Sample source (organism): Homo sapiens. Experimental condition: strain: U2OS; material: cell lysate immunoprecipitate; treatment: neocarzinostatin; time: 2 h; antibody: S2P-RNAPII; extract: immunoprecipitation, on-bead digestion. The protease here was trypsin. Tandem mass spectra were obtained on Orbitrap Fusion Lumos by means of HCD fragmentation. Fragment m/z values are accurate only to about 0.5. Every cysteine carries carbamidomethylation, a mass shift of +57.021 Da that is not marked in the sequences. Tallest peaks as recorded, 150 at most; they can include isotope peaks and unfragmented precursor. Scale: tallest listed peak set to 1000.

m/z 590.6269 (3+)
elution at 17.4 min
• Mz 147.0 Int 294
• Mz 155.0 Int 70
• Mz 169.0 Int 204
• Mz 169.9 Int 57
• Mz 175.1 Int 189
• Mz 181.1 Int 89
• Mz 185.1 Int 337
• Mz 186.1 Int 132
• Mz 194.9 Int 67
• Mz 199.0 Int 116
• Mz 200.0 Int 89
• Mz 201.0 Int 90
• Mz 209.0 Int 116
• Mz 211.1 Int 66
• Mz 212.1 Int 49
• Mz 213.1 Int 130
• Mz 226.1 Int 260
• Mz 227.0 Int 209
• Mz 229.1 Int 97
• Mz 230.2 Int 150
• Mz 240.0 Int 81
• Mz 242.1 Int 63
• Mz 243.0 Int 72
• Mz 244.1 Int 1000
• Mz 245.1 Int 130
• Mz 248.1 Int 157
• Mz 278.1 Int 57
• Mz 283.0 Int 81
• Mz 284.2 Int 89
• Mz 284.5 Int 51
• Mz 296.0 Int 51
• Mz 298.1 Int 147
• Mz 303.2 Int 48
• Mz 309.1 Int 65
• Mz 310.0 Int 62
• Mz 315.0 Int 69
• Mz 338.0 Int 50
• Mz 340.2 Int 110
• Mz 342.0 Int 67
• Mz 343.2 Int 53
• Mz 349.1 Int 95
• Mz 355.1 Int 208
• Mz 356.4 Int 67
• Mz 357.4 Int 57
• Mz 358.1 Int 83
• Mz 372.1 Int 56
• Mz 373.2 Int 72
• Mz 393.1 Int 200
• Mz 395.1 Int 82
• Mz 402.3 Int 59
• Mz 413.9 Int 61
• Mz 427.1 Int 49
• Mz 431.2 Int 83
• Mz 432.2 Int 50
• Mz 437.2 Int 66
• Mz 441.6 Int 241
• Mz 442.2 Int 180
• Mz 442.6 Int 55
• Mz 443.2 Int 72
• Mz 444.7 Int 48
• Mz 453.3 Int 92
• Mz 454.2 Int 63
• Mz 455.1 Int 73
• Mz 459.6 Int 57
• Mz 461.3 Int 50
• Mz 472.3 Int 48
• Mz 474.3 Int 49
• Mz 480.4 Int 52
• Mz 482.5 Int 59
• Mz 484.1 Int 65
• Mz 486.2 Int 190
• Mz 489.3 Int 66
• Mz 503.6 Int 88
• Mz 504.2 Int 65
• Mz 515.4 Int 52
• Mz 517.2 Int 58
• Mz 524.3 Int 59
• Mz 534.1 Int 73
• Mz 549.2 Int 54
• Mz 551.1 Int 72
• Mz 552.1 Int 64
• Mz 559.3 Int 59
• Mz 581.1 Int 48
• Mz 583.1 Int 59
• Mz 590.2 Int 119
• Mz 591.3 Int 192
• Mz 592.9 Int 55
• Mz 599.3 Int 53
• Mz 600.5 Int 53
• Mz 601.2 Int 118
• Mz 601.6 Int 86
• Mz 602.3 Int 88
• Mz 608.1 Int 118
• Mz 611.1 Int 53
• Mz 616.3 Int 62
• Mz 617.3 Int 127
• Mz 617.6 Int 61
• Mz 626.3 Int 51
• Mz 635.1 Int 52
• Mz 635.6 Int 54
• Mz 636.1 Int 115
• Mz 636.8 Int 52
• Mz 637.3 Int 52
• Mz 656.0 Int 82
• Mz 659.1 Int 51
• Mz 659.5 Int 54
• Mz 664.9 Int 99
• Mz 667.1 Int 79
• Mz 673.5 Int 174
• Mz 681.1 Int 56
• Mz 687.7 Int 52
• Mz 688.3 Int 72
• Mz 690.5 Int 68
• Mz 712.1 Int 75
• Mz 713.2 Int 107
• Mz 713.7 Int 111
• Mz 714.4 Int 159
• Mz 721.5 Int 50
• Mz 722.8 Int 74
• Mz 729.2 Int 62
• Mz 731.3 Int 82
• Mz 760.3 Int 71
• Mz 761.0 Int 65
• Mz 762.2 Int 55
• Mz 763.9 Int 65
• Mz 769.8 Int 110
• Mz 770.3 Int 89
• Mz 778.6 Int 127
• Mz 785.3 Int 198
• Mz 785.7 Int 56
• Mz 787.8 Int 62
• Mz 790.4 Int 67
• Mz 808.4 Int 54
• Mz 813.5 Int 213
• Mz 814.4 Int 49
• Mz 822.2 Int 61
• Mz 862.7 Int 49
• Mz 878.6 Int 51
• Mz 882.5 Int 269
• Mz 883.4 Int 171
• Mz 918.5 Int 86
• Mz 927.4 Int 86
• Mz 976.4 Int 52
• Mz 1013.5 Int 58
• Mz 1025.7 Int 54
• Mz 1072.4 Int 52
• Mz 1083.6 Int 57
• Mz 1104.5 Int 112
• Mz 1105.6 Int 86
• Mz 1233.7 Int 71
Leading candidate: ENNNNNEKVLDLEPK (secure)
Chemical formula: C73H120N22O29 | Calculated monoisotopic mass: 1768.8592 Da | Matched intensity: 20% | Protein: Coilin (COIL, P38432) | Precursor neutral mass: 1768.859 Da | Residues the ladder does not order: E1-N3, N4-K8
Annotation: 147.0 = y1 | 244.1 = y2 | 373.2 = y3 | 486.2 = y4 | 601.2 = y5 | 714.4 = y6 | 813.5 = y7 | 358.1 = b3 | 355.1 = y3-H2O | 340.2 = b3-H2O | 455.1 = b4-NH3 | 226.1 = y2-H2O or b2-H2O | 814.4 = y7 isotope